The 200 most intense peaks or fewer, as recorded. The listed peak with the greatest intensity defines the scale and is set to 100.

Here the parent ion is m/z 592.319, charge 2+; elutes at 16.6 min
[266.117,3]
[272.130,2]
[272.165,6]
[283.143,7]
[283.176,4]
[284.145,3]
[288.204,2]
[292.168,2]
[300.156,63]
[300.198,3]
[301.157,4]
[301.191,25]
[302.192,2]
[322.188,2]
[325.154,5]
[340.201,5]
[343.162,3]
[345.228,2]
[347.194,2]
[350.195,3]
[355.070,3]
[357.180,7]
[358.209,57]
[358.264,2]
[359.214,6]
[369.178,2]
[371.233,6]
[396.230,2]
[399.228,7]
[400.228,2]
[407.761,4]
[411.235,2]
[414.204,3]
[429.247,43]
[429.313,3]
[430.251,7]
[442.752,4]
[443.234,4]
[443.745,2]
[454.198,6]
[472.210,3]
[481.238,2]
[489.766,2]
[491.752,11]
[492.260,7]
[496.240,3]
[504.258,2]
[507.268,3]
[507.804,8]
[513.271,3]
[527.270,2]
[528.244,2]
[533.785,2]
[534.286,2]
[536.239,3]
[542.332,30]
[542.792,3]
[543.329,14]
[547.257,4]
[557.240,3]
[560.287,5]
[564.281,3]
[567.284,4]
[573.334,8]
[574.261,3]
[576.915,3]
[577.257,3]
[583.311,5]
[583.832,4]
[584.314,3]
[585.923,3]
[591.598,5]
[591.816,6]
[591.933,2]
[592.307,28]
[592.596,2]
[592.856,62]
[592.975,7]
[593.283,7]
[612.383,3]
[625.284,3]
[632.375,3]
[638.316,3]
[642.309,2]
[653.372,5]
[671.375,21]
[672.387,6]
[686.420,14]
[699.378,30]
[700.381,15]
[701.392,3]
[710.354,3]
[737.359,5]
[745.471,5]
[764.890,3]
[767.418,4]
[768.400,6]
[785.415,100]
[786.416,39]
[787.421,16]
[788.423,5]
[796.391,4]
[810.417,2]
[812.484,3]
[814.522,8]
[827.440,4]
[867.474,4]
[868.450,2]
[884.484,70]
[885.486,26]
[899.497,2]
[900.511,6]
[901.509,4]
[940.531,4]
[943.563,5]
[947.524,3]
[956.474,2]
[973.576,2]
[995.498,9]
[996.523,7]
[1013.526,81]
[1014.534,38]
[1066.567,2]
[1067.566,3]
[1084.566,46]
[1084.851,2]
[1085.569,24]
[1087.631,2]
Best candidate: VAEVNELAGPGK (99%)
Mods: none | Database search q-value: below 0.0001 | Protein: DNA topoisomerase (ATP-hydrolyzing) (MXAN_2485, Q1D9G9) | Location: 722-733 | Protein's organism: Myxococcus xanthus | Precursor neutral mass: 1182.623 Da | Residues the ladder does not order: P10-K12
Peak annotations: 301.191 (y3), 358.209 (y4), 429.247 (y5), 542.332 (y6), 671.375 (y7), 785.415 (y8), 884.484 (y9), 442.752 (y9^2), 1013.526 (y10), 507.268 (y10^2), 1084.566 (y11), 542.792 (y11^2), 300.156 (b3), 399.228 (b4), 513.271 (b5), 642.309 (b6), 283.176 (y3-H2O), 340.201 (y4-H2O), 653.372 (y7-H2O), 767.418 (y8-H2O), 768.400 (y8-NH3), 867.474 (y9-NH3), 1066.567 (y11-H2O), 533.785 (y11-H2O^2), 496.240 (b5-NH3), 625.284 (b6-NH3), 272.165 (a3), 583.311 (p-H2O^2), 283.143 (int. AGPG), 325.154 (int. EVN-H2O), 343.162 (int. EVN), 357.180 (int. NEL), 284.145 (int. AGPG isotope), 301.157 (b3 isotope), 302.192 (y3 isotope), 359.214 (y4 isotope), 400.228 (b4 isotope), 430.251 (y5 isotope), 534.286 (y11-H2O^2 isotope), 786.416 (y8 isotope), 787.421 (y8 2nd isotope), 788.423 (y8 3rd isotope), 885.486 (y9 isotope), 1014.534 (y10 isotope), 1085.569 (y11 isotope)

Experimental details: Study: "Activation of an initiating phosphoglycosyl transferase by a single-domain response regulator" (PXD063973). Species sampled: Myxococcus xanthus DK 1622. Sample conditions: strain: DK1622 background; material: cells. Protease used: trypsin. Spectra were acquired by HCD fragmentation; the instrument was Orbitrap Exploris 480.